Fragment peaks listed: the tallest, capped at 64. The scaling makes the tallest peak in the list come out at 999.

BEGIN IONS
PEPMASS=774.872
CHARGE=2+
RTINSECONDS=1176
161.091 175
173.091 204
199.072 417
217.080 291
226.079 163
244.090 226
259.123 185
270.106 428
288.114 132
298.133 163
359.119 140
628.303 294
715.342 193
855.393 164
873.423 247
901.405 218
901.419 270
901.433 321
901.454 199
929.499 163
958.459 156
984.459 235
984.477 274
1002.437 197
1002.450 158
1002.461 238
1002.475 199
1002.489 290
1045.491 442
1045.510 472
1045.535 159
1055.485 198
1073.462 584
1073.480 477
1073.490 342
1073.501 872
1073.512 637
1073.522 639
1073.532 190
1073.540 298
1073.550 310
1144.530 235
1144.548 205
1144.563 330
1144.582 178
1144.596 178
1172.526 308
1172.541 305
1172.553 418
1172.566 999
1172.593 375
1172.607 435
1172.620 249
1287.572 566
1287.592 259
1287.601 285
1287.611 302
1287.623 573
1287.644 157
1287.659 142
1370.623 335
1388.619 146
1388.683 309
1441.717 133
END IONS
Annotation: [(161.091, "y2"), (244.090, "b2"), (359.119, "b3"), (628.303, "b5"), (715.342, "b6"), (901.419, "b7"), (1002.461, "b8"), (1073.501, "b9"), (1172.566, "b10"), (1287.592, "b11"), (1388.619, "b12"), (1172.607, "y11-H2O"), (1287.623, "y12-H2O"), (226.079, "b2-H2O"), (984.459, "b8-H2O"), (1055.485, "b9-H2O"), (1370.623, "b12-H2O"), (873.423, "a7"), (1045.510, "a9")]
Possible peptides:
1) NEDLRSWTAVDTAA (prob. 99%)
Modifications: none
Elemental formula: C65H101N19O25
Bonds covered: 10 of 13
From protein: HLA class I histocompatibility antigen, alpha chain E (HLA-E, P13747)
Protein positions: 148-161
Taxon: Homo sapiens

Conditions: The sample material stems from Homo sapiens. Conditions of this sample: run type: fraction series; strain: IHW09072; material: HLA-homozygous B lymphoblastoid cells; medium: RPMI with 15% fetal bovine serum and sodium pyruvate; extract: HLA-DQ-bound peptides (SPVL3 antibody affinity eluate); fraction: RP-HPLC fraction 21. Protease treatment was omitted before the peptides were measured. The instrument in this experiment was TripleTOF 5600.